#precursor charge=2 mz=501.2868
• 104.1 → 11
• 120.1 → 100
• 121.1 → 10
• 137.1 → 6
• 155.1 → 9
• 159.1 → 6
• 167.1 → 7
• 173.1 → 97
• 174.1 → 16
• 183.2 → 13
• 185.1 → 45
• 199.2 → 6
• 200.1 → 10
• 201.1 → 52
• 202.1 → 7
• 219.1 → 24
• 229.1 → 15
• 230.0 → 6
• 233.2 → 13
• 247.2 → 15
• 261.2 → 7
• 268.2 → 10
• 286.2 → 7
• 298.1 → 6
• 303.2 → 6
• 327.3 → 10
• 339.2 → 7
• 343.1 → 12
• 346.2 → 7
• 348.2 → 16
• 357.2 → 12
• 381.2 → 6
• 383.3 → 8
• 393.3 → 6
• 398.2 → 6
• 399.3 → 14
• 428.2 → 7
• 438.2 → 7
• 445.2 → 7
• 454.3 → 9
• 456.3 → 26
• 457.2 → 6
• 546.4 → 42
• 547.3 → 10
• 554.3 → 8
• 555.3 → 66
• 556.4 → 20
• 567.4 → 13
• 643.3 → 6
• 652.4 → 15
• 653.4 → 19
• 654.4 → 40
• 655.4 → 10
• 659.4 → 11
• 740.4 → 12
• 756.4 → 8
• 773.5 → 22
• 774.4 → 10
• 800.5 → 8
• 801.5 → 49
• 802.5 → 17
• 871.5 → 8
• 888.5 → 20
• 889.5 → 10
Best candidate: SLFVVVGDR[Label:13C(6)15N(4)] (prob. 99%)
Modified residues: a heavy SILAC label on R9; Molecular formula: C39[13C]6H74N8[15N]4O13; Calculated monoisotopic mass: 1000.5581 Da; Explained intensity: 59%; Cleavages seen: 6 of 8; Species: Homo sapiens
Ions assigned: y1 185.1 | y3 357.2 | y4 456.3 | y5 555.3 | y6 654.4 | y7 801.5 | b2 201.1 | b3 348.2 | b5 546.4 | y1-H2O 167.1 | y3-H2O 339.2 | y4-H2O 438.2 | b2-H2O 183.2 | b8-NH3 800.5 | a2 173.1 | Imm-F 120.1 | y4 iso1 457.2 | b5 iso1 547.3 | y5 iso1 556.4 | y6 iso1 655.4 | y7 iso1 802.5

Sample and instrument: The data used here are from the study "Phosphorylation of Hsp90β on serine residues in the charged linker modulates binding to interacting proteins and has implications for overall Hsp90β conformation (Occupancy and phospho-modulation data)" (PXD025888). Sample species: Homo sapiens. Instrument of acquisition: Orbitrap Fusion. Fragments were measured at unit resolution, so match them within 0.5 m/z.